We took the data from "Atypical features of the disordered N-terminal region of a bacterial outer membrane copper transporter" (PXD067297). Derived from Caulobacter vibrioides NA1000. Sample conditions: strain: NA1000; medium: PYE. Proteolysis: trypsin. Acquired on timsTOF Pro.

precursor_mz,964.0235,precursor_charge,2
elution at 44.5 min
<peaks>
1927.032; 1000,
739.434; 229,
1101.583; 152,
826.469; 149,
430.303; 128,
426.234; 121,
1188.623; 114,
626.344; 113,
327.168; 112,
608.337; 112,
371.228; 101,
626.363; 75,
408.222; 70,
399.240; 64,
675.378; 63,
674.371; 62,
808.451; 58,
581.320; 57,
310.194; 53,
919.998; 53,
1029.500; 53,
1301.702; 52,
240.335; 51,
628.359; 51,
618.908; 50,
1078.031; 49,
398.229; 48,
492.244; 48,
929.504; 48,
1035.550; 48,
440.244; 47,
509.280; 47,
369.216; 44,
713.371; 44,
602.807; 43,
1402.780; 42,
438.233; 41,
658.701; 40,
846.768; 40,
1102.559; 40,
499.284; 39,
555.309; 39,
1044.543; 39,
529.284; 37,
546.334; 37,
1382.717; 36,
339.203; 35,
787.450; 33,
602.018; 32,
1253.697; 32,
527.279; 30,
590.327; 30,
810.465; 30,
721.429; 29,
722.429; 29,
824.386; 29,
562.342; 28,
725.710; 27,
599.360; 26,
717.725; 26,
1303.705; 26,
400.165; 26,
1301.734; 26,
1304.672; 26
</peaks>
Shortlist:
1. APASVTVISGQEIEDGLIK	secure
Chemical formula: C84H143N21O30
Intensity explained: 62%
Bonds covered: 11 of 18
Source protein: TonB-dependent outer membrane channel HutA (hutA, A0A0H3CA06)
Protein positions: 53-71
Species: Caulobacter vibrioides
Residues the ladder does not order: A1-S4, Q11-E12, G16-K19
Fragment assignments:
mz,ion
1927.032,prec+
739.434,b8+
1101.583,y10+
826.469,b9+
430.303,y4+
426.234,b5+
1188.623,y11+
626.344,b7+
327.168,b4+
608.337,b7-H2O+
408.222,b5-H2O+
674.371,y6+
808.451,b9-H2O+
919.998,y18-NH3++
1301.702,y12+
509.280,b6-H2O+
499.284,a6+
1044.543,y9+
1382.717,b14+
787.450,y7+
1253.697,b13+
527.279,b6+
721.429,b8-H2O+